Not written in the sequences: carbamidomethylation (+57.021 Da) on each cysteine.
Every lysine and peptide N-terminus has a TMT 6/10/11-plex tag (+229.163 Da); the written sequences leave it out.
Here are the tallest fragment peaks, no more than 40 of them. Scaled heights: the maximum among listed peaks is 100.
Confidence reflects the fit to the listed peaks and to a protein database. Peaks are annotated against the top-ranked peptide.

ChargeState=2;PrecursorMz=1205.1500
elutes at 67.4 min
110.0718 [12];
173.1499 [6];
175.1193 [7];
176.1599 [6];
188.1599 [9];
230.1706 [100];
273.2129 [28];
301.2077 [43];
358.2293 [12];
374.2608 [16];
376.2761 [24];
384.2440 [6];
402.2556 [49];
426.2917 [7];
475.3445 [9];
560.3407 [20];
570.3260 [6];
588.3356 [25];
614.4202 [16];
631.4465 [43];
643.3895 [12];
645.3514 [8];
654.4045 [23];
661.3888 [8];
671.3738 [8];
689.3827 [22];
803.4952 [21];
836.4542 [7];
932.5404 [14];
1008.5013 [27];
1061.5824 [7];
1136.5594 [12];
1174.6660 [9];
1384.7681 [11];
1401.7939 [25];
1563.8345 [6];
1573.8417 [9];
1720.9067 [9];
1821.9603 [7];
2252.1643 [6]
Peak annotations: 230.1706 is tag ion | 402.2556 is b2 | 301.2077 is b1 | 631.4465 is y3 | 273.2129 is a1 | 1008.5013 is b7 | 588.3356 is b3 | 1401.7939 is y10 | 376.2761 is y1 | 689.3827 is b4 | 803.4952 is y5 | 560.3407 is a3 | 614.4202 is y3-17 | 374.2608 is a2 | 932.5404 is y6 | 1136.5594 is b8 | 1384.7681 is y10-17 | 475.3445 is y2 | 1174.6660 is y8 | 1573.8417 is y12 | 1720.9067 is y13 | 671.3738 is b4-18 | 661.3888 is a4 | 836.4542 is b5 | 1061.5824 is y7 | 1821.9603 is y14 | 384.2440 is b2-18 | 570.3260 is b3-18
Call: ATWTFGDQVLEEGDRVK
Reliability: high, 99%
Mods: only the fixed ones
Elemental formula: C102[13C]8H171N25[15N]2O33
Precursor error: +4.7 ppm
From protein: Titin (Ttn, A2ASS6)
Residues: 15215-15231
Observed mass: 2408.285 Da
Stretches of unproven order: G6-D7, G13-D14

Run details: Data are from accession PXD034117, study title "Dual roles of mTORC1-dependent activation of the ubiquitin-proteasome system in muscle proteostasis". Species of origin: Mus musculus. Sample details: material: skeletal muscle. Digest: trypsin. The instrument in this experiment was Q Exactive HF.